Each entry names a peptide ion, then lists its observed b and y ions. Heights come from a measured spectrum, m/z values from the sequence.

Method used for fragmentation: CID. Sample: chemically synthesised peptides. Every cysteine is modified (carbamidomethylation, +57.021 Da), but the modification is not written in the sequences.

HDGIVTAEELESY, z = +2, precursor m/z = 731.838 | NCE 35
253.093 1 b2
269.113 28 y2
310.115 2 b3
312.161 1 b6²⁺
347.680 1 b7²⁺
398.156 9 y3
412.201 1 b8²⁺
423.199 8 b4
476.722 4 b9²⁺
511.240 11 y4
522.267 25 b5
533.264 9 b10²⁺
597.786 28 b11²⁺
623.315 17 b6
640.282 20 y5
641.302 100 b12²⁺
694.352 18 b7
769.325 12 y6
823.394 31 b8
840.362 10 y7
941.410 25 y8
952.437 32 b9
1040.478 8 y9
1065.521 46 b10
1153.562 2 y10
1194.564 89 b11
1210.584 1 y11
1281.596 11 b12

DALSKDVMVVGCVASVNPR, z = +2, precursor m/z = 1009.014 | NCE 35
300.155 2 b3
386.215 13 y3
387.187 5 b4
480.240 1 y9²⁺
480.247 1 b9²⁺
485.283 5 y4
515.282 5 b5
558.292 1 b11²⁺
572.315 22 y5
579.308 1 y11²⁺
630.309 10 b6
638.307 1 b12²⁺
643.352 19 y6
694.363 4 y13²⁺
723.360 2 b14²⁺
729.378 13 b7
742.421 9 y7
815.924 8 y15²⁺
816.410 9 b16²⁺
859.440 10 y16²⁺
860.418 15 b8
873.432 3 b17²⁺
902.451 19 y8
915.982 2 y17²⁺
921.958 3 b18²⁺
951.500 22 y18²⁺
959.473 100 y9
959.487 100 b9
1058.541 75 y10
1058.555 75 b10
1115.577 7 b11
1157.609 25 y11
1275.607 4 b12
1288.650 34 y12
1374.676 6 b13
1387.719 11 y13
1445.713 14 b14
1502.745 19 y14
1532.745 2 b15
1630.840 2 y15
1631.813 11 b16
1745.856 3 b17
1842.909 1 b18

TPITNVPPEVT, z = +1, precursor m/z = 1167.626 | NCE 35
348.177 1 y3
413.239 1 b4
445.229 2 y4
527.282 1 b5
542.282 100 y5
626.351 18 b6
641.350 6 y6
723.404 1 b7
755.393 2 y7
820.456 1 b8
856.441 5 y8
949.499 6 b9
969.525 1 y9
1048.567 38 b10
1066.578 1 y10

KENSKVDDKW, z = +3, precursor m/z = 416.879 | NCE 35
167.100 1 y2²⁺
205.097 52 y1
230.114 1 b4²⁺
258.145 4 b2
282.127 1 y4²⁺
294.161 4 b5²⁺
331.661 81 y5²⁺
333.192 28 y2
343.695 22 b6²⁺
372.188 10 b3
401.209 52 b7²⁺
439.224 7 y7²⁺
448.219 51 y3
458.722 25 b8²⁺
459.220 19 b4
496.246 42 y8²⁺
522.770 81 b9²⁺
560.767 99 y9²⁺
563.246 100 y4
587.315 37 b5
662.314 47 y5
686.383 2 b6
790.409 2 y6
801.410 6 b7
877.441 1 y7
916.437 14 b8
991.484 1 y8

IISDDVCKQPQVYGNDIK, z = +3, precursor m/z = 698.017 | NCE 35
227.175 3 b2
245.137 1 y4²⁺
260.197 3 y2
314.207 1 b3
355.179 1 y6²⁺
375.224 1 y3
404.714 1 y7²⁺
429.234 1 b4
466.231 1 b8²⁺
489.267 1 y4
517.269 25 y9²⁺
530.261 6 b9²⁺
544.261 3 b5
546.288 6 y5
578.787 2 b10²⁺
581.299 3 y10²⁺
642.816 12 b11²⁺
643.330 12 b6
645.346 8 y11²⁺
692.350 1 b12²⁺
709.352 11 y6
725.361 12 y12²⁺
773.882 3 b13²⁺
774.896 8 y13²⁺
802.393 2 b14²⁺
803.360 3 b7
808.420 9 y7
832.409 4 y14²⁺
859.414 2 b15²⁺
889.923 8 y15²⁺
916.928 3 b16²⁺
931.455 3 b8
933.439 100 y16²⁺
936.479 4 y8
973.470 3 b17²⁺
989.981 4 y17²⁺
1033.531 6 y9
1059.514 12 b9
1156.567 1 b10
1161.590 1 y10
1284.625 1 b11
1289.685 1 y11
1383.694 1 b12

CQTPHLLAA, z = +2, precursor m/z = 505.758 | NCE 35
161.092 7 y2
274.176 3 y3
289.096 14 b2
311.190 3 y6²⁺
312.632 3 b5²⁺
361.713 1 y7²⁺
369.174 23 b6²⁺
387.260 2 y4
390.144 8 b3
425.716 56 b7²⁺
425.743 56 y8²⁺
461.234 100 b8²⁺
487.197 15 b4
524.319 4 y5
621.372 15 y6
624.256 7 b5
722.420 21 y7
737.340 14 b6
850.424 21 b7
850.478 21 y8
921.461 2 b8